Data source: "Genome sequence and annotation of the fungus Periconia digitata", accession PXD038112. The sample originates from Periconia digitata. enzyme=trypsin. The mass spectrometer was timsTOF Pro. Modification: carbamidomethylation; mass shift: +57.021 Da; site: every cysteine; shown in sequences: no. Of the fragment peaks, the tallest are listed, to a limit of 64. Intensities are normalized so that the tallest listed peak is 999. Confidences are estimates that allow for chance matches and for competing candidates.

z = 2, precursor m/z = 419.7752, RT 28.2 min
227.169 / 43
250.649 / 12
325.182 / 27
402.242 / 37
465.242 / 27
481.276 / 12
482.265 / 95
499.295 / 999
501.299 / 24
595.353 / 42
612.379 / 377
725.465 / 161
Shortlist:
#1 ILLPLNR [65%]
#2 LLIPLNR [30%]
I/L variants: identical fragment masses.
Precursor neutral mass: 837.536 Da
Labelled peaks for the first candidate: 402.242 is y3; 482.265 is y4-NH3; 499.295 is y4; 595.353 is y5-NH3; 612.379 is y5; 725.465 is y6